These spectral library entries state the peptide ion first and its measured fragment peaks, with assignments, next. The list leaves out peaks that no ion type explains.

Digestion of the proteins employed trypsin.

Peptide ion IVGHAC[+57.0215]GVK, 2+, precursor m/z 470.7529
moz 728.3510 | i 100 | label y7
moz 940.5003 | i 81 | label prec
moz 185.1634 | i 22 | label a2
moz 534.2708 | i 17 | label y5
moz 827.4235 | i 14 | label y8
moz 463.2277 | i 8 | label y4
moz 86.0971 | i 6 | label imm L/I
moz 671.3280 | i 6 | label y6
moz 794.3945 | i 6 | label b8
moz 303.1998 | i 4 | label y3
moz 695.3207 | i 4 | label b7
moz 289.0980 | i 3 | label internal AC[+57.0215]G
moz 426.1570 | i 3 | label internal GHAC[+57.0215]
moz 147.1127 | i 3 | label y1
moz 407.2430 | i 3 | label b4
moz 294.1534 | i 2 | label internal VGH
moz 130.0880 | i 2 | label y1-NH3
moz 232.0738 | i 2 | label internal AC[+57.0215]
moz 110.0718 | i 2 | label imm H
moz 461.7478 | i 2 | label prec-H2O++
moz 638.3059 | i 1 | label b6
moz 766.4017 | i 1 | label a8
Match probability: 99%

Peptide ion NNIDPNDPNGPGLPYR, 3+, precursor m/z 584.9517
moz 435.2291 | i 100 | label y3
moz 229.0872 | i 88 | label b2
moz 702.3949 | i 75 | label y6
moz 212.0989 | i 61 | label internal PN
moz 86.0962 | i 49 | label imm L/I
moz 342.1779 | i 49 | label b3
moz 759.4163 | i 49 | label y7
moz 953.4920 | i 49 | label y9-NH3
moz 970.4981 | i 49 | label y9
moz 212.0640 | i 37 | label b2-NH3
moz 351.6942 | i 37 | label y6++
moz 457.1967 | i 37 | label b4
moz 485.7566 | i 37 | label y9++
moz 175.1159 | i 25 | label y1
moz 321.1508 | i 25 | label y2-NH3
moz 477.2423 | i 25 | label y9-NH3++
moz 534.7623 | i 25 | label y10-NH3++
moz 554.2496 | i 25 | label b5
moz 697.3296 | i 25 | label y13-H2O++
moz 697.8215 | i 25 | label y13-NH3++
moz 783.3123 | i 25 | label b7
moz 201.0916 | i 12 | label a2
moz 325.1406 | i 12 | label b3-NH3
Match probability: 99%

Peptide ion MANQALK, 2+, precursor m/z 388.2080
moz 644.3747 | i 100 | label y6
moz 573.3359 | i 66 | label y5
moz 775.4140 | i 63 | label prec
moz 104.0529 | i 19 | label imm M
moz 175.0872 | i 15 | label a2
moz 203.0820 | i 12 | label b2
moz 314.1442 | i 12 | label internal ANQ
moz 385.1816 | i 9 | label internal ANQA
moz 331.2335 | i 9 | label y3
moz 260.1953 | i 6 | label y2
moz 86.0979 | i 6 | label imm L/I
moz 556.3138 | i 6 | label y5-NH3
moz 459.2924 | i 5 | label y4
moz 627.3442 | i 4 | label y6-NH3
moz 516.2241 | i 3 | label b5
moz 130.0842 | i 3 | label y1-NH3
moz 442.2634 | i 2 | label y4-NH3
moz 445.1861 | i 2 | label b4
moz 441.2834 | i 2 | label y4-H2O
Match probability: 99%